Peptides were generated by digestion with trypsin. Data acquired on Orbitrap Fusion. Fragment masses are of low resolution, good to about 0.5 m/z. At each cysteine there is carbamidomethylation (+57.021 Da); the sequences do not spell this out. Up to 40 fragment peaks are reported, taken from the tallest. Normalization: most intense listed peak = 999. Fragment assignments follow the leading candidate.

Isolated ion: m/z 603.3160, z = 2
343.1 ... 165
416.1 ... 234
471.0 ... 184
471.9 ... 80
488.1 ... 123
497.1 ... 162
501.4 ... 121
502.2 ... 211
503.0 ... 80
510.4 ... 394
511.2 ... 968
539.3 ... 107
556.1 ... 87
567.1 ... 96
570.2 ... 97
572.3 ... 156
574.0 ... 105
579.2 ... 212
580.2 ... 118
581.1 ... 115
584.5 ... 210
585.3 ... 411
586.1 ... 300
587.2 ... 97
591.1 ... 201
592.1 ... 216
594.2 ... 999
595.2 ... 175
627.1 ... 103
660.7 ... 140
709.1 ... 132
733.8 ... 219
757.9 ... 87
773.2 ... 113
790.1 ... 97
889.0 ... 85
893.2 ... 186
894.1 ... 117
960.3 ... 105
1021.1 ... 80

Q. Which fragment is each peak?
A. y4 416.1, y5 +Y 579.2, y8 +ENA 893.2, y9++ +Q 511.2, b5 556.1, b6 +A 627.1, b7 +Y 790.1, b9 +GL 960.3, b7-NH3 773.2, parent-H2O++ 594.2, y8 isotope 894.1

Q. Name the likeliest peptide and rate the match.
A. AIQENAYGLAR [firm, 98%]

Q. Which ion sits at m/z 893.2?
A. Peak at m/z 893.2, assigned y8: the last 8 residues (ENAYGLAR), charge 1+.

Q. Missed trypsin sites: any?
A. No missed cleavages.